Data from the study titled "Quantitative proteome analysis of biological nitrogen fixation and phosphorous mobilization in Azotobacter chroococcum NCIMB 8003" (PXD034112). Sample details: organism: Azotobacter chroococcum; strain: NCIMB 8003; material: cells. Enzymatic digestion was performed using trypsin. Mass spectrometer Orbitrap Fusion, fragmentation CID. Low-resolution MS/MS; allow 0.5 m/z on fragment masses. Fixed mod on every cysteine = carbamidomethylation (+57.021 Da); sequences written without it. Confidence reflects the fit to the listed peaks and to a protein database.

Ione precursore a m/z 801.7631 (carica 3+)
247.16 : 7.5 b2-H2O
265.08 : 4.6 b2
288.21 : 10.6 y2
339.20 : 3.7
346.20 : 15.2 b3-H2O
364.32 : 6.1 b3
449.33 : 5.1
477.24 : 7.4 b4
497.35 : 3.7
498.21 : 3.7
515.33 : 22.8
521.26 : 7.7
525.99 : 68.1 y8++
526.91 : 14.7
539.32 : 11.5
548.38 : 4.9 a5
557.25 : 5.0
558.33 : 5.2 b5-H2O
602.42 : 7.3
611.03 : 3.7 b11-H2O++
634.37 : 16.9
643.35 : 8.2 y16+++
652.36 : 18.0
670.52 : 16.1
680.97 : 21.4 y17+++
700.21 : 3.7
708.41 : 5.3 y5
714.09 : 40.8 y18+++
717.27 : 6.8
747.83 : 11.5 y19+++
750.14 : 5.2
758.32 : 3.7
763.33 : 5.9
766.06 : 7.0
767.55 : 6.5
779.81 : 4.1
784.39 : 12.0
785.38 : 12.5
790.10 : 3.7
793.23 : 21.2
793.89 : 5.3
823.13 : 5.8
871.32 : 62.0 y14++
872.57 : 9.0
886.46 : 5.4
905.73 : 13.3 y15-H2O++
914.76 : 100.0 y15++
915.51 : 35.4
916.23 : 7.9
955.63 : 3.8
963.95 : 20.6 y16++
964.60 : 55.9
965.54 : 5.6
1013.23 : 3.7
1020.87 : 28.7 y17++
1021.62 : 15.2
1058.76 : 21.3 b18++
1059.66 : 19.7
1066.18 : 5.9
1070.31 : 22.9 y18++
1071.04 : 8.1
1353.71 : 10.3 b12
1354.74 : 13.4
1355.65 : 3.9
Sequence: YTVLVSPHVNKDARDQYEIR, 99%
Modified residues: none; Formula: C106H167N31O33; Calculated mass: 2402.2343 Da; Explained intensity: 54%; Measured neutral mass: 2402.267 Da; Residues whose order the peaks leave open: P7-D12, A13-D15, Q16-E18, I19-R20